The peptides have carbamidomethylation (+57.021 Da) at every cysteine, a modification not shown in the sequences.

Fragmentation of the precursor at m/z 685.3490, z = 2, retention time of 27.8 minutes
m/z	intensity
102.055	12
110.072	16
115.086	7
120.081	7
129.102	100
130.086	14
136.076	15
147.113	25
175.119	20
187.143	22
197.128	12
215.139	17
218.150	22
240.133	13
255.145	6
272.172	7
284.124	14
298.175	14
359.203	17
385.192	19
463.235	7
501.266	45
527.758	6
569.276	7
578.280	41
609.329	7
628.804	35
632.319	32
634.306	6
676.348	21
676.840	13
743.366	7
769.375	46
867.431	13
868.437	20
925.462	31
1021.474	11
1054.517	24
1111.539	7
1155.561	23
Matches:
#1 LTTEGVHCISPR | 99%
PTMs: only the fixed ones; Molecular formula: C57H96N18O19S; Precursor mass error: +1.1 ppm; Backbone bonds with an ion: 10 of 11; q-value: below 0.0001; Species: Nasonia vitripennis; Measured neutral mass: 1368.683 Da
Annotation:
* 102.055 = imm(E)
* 110.072 = imm(H)
* 175.119 = y1
* 187.143 = a2
* 197.128 = b2-H2O
* 215.139 = b2
* 255.145 = y2-NH3
* 272.172 = y2
* 298.175 = b3-H2O
* 359.203 = y3
* 385.192 = y6 2+
* 463.235 = y8 2+
* 527.758 = y9 2+
* 569.276 = y10-H2O 2+
* 578.280 = y10 2+
* 628.804 = y11 2+
* 632.319 = y5
* 676.348 = precursor-H2O 2+
* 676.840 = precursor-NH3 2+
* 769.375 = y6
* 868.437 = y7
* 925.462 = y8
* 1054.517 = y9
* 1155.561 = y10

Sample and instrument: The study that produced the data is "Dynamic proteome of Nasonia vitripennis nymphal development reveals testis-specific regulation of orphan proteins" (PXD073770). Organism: Nasonia vitripennis. Tissues crushed in liquid nitrogen, lysed in PBS with 0.1% SDS and protease inhibitors; 15 µg short-run SDS-PAGE, single band in-gel reduced, alkylated, trypsin-digested; label-free nanoLC-MS/MS on Q Exactive HF. The proteins were cleaved with trypsin. Data acquired on Q Exactive HF.